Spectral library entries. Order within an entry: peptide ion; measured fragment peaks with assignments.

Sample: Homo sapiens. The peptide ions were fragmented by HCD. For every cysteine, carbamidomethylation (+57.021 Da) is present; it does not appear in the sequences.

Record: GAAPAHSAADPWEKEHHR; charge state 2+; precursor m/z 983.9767
[110.072,11] (imm H)
[115.087,2]
[129.067,3] (b2+)
[141.102,1] (int(AP-CO))
[152.981,1]
[169.097,2] (int(AP))
[175.109,1]
[175.120,18] (y1+)
[186.124,2]
[195.566,1]
[207.822,2]
[225.099,2] (int(HS))
[278.161,3]
[284.014,2]
[288.148,2]
[292.142,3]
[295.196,2]
[296.136,2] (int(AHS))
[297.156,2] (b4+)
[306.158,4] (int(PAH))
[312.180,10] (y2+)
[313.290,2]
[368.195,2] (b5+)
[449.241,18] (y3+)
[464.233,2]
[477.259,11] (a6+)
[482.200,11]
[505.256,24] (b6+)
[574.277,3] (b7-H2O+)
[578.282,3] (y4+)
[592.288,8] (b7+)
[632.287,3]
[635.334,2] (a8+)
[645.313,3] (b8-H2O+)
[650.295,19]
[663.320,8] (b8+)
[663.430,2]
[674.694,2]
[697.266,2]
[706.376,9] (y5+)
[721.326,3]
[732.334,2]
[734.364,9] (b9+)
[743.341,2]
[800.379,9] (y13++)
[831.372,3] (b10-H2O+)
[849.389,67] (b10+)
[884.420,36] (y15++)
[919.938,10] (y16++)
[920.954,4]
[974.969,9] (parent-H2O++)
[975.465,16] (parent-NH3++)
[976.207,2]
[1118.556,100] (y8+)
[1122.548,3]
[1233.578,9] (y9+)
[1241.363,2]
[1304.606,7] (y10+)
[1375.653,9] (y11+)
[1462.691,21] (y12+)
[1599.761,3] (y13+)
[1600.736,3]
[1661.382,3]
Posterior probability: 99%